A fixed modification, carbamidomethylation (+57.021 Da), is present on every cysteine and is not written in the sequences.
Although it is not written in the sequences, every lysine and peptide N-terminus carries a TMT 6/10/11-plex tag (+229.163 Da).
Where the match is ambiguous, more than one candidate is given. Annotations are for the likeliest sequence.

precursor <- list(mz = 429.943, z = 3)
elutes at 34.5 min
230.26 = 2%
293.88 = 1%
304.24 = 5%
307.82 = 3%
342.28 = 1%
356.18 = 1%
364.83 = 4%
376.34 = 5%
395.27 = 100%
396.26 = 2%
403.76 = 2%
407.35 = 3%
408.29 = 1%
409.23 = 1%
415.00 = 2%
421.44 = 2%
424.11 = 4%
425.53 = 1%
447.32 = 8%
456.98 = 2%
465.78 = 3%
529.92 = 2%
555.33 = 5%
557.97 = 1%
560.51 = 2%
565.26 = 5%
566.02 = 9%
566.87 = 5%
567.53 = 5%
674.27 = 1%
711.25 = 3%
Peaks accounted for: y2 (447.32), y1 (376.34), precursor-H2O 3+ (424.11), b4 2+ (364.83), b3 2+ (307.82)
Peptide: RVENIAK - fairly confident
Matched intensity: 13%; Bond coverage: 4 of 6; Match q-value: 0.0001; Order not fixed by the main ion series: R1-E3

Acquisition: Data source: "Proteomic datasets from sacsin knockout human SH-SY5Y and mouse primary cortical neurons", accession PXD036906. Source species: Mus musculus. Proteolysis: trypsin. Fragmentation mode: CID. Expect fragment mass errors of up to 0.5 m/z.